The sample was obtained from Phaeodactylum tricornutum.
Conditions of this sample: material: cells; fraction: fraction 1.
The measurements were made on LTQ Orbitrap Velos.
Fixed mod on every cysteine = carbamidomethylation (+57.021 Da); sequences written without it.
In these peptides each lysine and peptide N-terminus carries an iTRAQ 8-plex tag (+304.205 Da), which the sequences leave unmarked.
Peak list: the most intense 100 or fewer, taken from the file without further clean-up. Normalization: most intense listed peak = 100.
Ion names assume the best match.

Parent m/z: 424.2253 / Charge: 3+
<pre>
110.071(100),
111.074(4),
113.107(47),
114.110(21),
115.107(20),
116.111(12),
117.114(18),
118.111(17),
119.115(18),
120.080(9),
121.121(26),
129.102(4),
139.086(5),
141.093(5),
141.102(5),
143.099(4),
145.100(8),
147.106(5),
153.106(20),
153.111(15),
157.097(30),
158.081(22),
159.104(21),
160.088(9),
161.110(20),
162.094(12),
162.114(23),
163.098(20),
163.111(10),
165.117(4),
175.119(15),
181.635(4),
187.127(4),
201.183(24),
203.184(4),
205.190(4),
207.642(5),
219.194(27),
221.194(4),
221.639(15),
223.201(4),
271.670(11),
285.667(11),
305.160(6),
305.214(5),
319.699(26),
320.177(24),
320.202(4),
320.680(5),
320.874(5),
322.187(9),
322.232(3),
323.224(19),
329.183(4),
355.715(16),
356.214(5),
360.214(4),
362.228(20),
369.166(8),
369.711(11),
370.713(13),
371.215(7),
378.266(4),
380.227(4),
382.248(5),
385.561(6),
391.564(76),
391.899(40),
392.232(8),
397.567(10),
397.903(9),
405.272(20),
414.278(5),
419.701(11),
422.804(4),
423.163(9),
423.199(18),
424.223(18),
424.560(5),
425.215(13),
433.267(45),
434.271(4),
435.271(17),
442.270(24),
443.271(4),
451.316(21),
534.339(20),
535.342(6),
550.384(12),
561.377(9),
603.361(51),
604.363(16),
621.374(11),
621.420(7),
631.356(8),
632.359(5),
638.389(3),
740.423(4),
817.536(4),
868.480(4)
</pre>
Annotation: y1 +R = 175.119, y2 +F = 322.187, y3 +L = 435.271, y4 +V = 534.339, y6++ +HS(+79.97) = 419.701, b2 +GA = 433.267, b3++ +H = 285.667, b4++ +S(+79.97) = 369.166, y2-NH3 = 305.160, y5-H3PO4 = 603.361, y6-H3PO4 = 740.423, y6-H3PO4++ = 370.713, b4-H3PO4++ = 320.177, b5-H3PO4++ = 369.711, a2 = 405.272, p-H3PO4+++ = 391.564, p+++ = 424.223, imm. H = 110.071, tag ion = 305.214, tag reporter = 113.107, tag reporter = 114.110, tag reporter = 115.107, tag reporter = 116.111, tag reporter = 117.114, tag reporter = 118.111, tag reporter = 119.115, tag reporter = 121.121, imm. H isotope = 111.074, b4-H3PO4++ isotope = 320.680, y6-H3PO4++ isotope = 371.215, p-H3PO4+++ isotope = 391.899, p-H3PO4+++ 2nd isotope = 392.232, p+++ isotope = 424.560, b2 isotope = 434.271, y4 isotope = 535.342, y5-H3PO4 isotope = 604.363
Best candidate: GAHS(+79.97)VLFR, probability 0.99
Elemental formula: C47[13C]7H88N16[15N]O16P
Monoisotopic mass: 1269.6538 Da
Precursor mass error: +0.2 ppm
Intensity explained: 53%
Bonds covered: 6 of 7
Neutral mass: 1269.654 Da
Order taken from the database: G1-A2